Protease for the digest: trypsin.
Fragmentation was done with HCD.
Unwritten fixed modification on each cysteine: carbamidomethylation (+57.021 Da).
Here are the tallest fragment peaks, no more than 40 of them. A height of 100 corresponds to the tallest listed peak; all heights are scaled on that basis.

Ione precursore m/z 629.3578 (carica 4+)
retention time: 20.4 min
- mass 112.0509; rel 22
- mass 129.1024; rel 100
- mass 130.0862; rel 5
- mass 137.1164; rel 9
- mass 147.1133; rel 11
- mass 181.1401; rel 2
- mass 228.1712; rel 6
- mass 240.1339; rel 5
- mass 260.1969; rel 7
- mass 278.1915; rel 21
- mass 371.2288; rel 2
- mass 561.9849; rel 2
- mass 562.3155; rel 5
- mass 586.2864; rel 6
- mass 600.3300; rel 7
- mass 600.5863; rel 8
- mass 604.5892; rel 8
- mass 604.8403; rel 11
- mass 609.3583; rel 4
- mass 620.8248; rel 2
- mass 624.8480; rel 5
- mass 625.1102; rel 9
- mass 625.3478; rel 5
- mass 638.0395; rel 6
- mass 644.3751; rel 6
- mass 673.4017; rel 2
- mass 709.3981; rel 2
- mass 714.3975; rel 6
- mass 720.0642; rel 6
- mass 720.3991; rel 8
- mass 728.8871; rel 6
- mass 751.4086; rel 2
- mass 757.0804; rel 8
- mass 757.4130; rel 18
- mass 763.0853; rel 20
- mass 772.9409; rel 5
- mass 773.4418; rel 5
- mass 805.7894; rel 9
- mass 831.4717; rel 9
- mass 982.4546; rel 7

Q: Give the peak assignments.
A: y_1+ (147.1133), y_2+ (260.1969), y_5+ (673.4017), y_7+ (831.4717), y_11++ (644.3751), y_13++ (772.9409), y_18+++ (720.0642), y_19+++ (763.0853), y_20+++ (805.7894), y_20++++ (604.5892), b_2+ (228.1712), b_5+ (586.2864), b_14+++ (561.9849), y_1-H2O+ (129.1024), y_1-NH3+ (130.0862), y_3-NH3+ (371.2288), y_6-NH3+ (757.4130), p-H2O++++ (624.8480), b_14+++ M+1 (562.3155), y_20++++ M+1 (604.8403), y_18+++ M+1 (720.3991), y_13++ M+1 (773.4418)

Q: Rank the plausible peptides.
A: VKENDQKKKEAKEKGTWVQLK, probability 0.99